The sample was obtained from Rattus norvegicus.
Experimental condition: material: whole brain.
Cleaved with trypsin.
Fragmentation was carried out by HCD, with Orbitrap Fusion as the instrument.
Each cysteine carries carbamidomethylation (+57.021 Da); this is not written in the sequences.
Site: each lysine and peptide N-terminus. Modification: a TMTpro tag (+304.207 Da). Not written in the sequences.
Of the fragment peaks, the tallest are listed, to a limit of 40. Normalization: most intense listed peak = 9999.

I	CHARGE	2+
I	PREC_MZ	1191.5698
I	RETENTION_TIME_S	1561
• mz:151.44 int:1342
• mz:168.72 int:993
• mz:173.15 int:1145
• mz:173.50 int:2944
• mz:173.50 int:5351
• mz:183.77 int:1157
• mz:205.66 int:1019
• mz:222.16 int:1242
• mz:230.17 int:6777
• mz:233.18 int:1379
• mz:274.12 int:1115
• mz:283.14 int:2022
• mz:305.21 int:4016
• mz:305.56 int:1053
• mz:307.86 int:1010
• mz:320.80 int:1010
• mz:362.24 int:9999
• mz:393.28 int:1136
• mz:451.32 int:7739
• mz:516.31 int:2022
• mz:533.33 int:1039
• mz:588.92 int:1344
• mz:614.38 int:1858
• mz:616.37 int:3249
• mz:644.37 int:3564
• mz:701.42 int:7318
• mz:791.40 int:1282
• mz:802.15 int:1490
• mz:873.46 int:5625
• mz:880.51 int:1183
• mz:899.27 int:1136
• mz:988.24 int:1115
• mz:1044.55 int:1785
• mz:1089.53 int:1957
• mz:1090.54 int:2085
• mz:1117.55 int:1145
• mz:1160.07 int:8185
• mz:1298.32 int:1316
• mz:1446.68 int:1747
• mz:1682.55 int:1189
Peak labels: {"y1": 451.32, "y2": 614.38, "y3": 701.42, "y5": 873.46, "y7": 1089.53, "b1": 362.24, "b3": 516.31, "b4": 644.37, "b5": 791.40, "a4": 616.37, "int. PGQ": 283.14, "intact tag": 305.21, "y7 isotope": 1090.54}
ID: GPGQM[Oxidation]TTNADTDGDSYK 99%
Precursor mass error: -2.2 ppm
Taxon: Rattus norvegicus
Observed mass: 2381.125 Da